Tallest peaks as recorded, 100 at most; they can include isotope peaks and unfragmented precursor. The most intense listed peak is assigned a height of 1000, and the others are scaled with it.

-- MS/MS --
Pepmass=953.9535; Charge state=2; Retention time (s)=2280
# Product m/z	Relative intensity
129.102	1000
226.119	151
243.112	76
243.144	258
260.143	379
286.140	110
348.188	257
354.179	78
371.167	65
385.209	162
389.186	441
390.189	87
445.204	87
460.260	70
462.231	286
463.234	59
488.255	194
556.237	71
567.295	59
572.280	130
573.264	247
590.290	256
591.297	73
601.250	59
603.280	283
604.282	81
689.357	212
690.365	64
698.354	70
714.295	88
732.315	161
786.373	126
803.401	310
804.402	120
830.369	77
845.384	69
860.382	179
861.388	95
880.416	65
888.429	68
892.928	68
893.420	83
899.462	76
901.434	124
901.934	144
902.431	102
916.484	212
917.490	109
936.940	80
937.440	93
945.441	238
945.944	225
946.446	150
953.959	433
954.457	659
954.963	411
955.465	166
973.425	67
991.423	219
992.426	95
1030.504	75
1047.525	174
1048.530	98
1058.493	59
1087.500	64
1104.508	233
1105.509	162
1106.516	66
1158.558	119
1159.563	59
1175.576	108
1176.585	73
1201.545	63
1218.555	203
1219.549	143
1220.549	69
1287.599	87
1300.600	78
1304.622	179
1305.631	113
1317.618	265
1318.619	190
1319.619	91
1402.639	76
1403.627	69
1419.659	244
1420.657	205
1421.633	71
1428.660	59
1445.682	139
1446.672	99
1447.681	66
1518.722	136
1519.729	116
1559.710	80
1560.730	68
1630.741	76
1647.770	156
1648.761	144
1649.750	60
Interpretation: MKEVDEQMLNVQNKNS, probability 99%
Mods: none
Calculated monoisotopic mass: 1905.8924 Da
Precursor error: -0.0 ppm
Neutral mass: 1905.892 Da
Residues whose order the peaks leave open: K14-N15
Peaks accounted for:
- parent^2+i, 954.457
- b3, 389.186
- parent^2, 953.959
- parent^2+2i, 954.963
- b2, 260.143
- y7, 803.401
- y4, 462.231
- b5, 603.280
- b11, 1317.618
- int NK, 243.144
- y3, 348.188
- y5, 590.290
- y5-17, 573.264
- y12, 1419.659
- parent-17^2, 945.441
- b9, 1104.508
- parent-17^2+i, 945.944
- b8, 991.423
- y6, 689.357
- y8, 916.484
- y12+i, 1420.657
- b10, 1218.555
- b4, 488.255
- b11+i, 1318.619
- b7, 860.382
- y11, 1304.622
- y9, 1047.525
- parent^2+3i, 955.465
- b9+i, 1105.509
- y14, 1647.770
- parent-17^2+2i, 946.446
- y14+i, 1648.761
- b15^2+i, 901.934
- b10+i, 1219.549
- b12, 1445.682
- y13, 1518.722
- y5-18, 572.280
- y7-17, 786.373
- b15^2, 901.434
- y7+i, 804.402
- y10-17, 1158.558
- y13+i, 1519.729
- y11+i, 1305.631
- y8+i, 917.490
- y10, 1175.576
- b15^2+2i, 902.431
- y9+i, 1048.530
- b8+i, 992.426
- b7+i, 861.388
- b11+2i, 1319.619
- y4-17, 445.204
- y11-17, 1287.599
- b3+i, 390.189
- b5+i, 604.282
- b13, 1559.710
- b11-17, 1300.600
- y12-17, 1402.639
- y14-17, 1630.741
- y8-17, 899.462
- y9-17, 1030.504
- y5+i, 591.297
- y10+i, 1176.585
- a4, 460.260
- b10+2i, 1220.549
- y15^2, 888.429
- b9+2i, 1106.516
- y6+i, 690.365
- y4+i, 463.234
- b12-17, 1428.660
- y10-17+i, 1159.563

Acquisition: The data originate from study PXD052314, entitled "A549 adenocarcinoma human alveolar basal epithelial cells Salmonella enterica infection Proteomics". Organisms in this study: Escherichia coli and Homo sapiens. Sample conditions: strain: A549; material: cells. These peptides were analyzed without prior protease digestion. Instrument used: Orbitrap Exploris 480. Fragmentation used: HCD.